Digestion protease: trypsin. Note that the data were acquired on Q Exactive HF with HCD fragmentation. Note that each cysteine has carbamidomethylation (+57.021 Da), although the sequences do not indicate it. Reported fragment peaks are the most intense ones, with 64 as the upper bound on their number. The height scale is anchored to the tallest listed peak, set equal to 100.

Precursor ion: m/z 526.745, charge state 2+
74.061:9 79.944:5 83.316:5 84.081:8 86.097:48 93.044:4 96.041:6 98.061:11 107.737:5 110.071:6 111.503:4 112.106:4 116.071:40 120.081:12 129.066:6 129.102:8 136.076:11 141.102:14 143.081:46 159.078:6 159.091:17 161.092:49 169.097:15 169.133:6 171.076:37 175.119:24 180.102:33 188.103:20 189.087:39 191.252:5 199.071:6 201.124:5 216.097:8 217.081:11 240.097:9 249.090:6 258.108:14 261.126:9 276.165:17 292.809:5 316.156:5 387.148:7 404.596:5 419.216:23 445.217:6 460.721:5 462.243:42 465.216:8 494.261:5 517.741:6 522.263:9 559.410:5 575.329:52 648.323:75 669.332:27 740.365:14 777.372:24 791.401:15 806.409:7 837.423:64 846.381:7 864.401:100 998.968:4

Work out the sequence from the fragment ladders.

The precursor at m/z 526.745, charge 2+, has a neutral mass of 1051.475 Da.

Here is the y series, read from the C-terminus and starting from water plus a proton (19.018):
y1 175.119: +156.101 = R
y2 276.165: +101.046 = T
y3 462.243: +186.078 = W
y4 648.323: +186.080 = W
y5 777.372: +129.049 = E
y6 864.401: +87.029 = S
Remaining mass between the last y ion and MH+: 188.08 = possibly G + M, or S + T

Result: [188.08 Da]SEWWTR, incomplete where a mass is shown.

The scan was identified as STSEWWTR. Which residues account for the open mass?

- ST: calculated 188.080, observed 188.08
Total: 1051.472 Da calculated, 1051.475 Da from the precursor.

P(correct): 99%
Matched peaks:
175.119 y1+
276.165 y2+
462.243 y3+
648.323 y4+
777.372 y5+
864.401 y6+
189.087 b2+
445.217 y3-NH3+
316.156 y4-NH3++
846.381 y6-H2O+
171.076 b2-H2O+
258.108 b3-H2O+
387.148 b4-H2O+
161.092 a2+
517.741 precursor-H2O++
199.071 int. SE-H2O
217.081 int. SE
74.061 imm T
159.091 imm W